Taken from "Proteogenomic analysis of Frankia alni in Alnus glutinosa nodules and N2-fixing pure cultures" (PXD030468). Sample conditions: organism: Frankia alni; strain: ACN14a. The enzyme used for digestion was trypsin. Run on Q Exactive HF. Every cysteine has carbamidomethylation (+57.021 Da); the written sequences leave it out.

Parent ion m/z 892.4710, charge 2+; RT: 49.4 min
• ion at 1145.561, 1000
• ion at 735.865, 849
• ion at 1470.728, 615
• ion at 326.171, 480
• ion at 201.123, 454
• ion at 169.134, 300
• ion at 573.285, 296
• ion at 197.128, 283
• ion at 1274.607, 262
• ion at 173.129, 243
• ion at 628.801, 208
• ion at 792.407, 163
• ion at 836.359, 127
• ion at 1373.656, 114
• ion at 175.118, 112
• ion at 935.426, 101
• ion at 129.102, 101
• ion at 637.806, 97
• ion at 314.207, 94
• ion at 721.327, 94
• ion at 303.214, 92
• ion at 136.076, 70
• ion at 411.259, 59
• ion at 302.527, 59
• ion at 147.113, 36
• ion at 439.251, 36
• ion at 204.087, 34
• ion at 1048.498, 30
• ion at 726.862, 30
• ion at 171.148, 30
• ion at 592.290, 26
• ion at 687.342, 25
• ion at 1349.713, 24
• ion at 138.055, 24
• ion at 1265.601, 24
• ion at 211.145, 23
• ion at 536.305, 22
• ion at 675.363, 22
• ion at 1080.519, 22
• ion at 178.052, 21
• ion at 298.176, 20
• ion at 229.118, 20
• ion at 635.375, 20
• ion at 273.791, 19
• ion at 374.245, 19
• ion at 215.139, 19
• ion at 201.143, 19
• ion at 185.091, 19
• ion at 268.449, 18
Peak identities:
169.13	internal PV-CO
173.13	a(2)
175.12	y(1)
197.13	internal PV
201.12	b(2)
211.15	internal LP
229.12	internal VE
303.21	y(2)
314.21	b(3)
326.17	internal PVE
411.26	b(4)
439.25	internal LPVE
536.31	internal PVEPL
573.29	y(9)++
592.29	y(4)
628.80	y(10)-H2O++
635.38	internal PVEPLV
637.81	y(10)++
687.34	y(11)++
721.33	y(5)
726.86	y(12)-H2O++
735.87	y(12)++
792.41	y(13)++
836.36	y(6)
935.43	y(7)
1048.50	y(8)
1145.56	y(9)
1274.61	y(10)
1470.73	y(12)
Peptide call: SLLPVEPLVDECEKR - 99%
Monoisotopic mass: 1782.9186 Da
Precursor mass error: +5.0 ppm
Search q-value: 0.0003
Observed mass: 1782.927 Da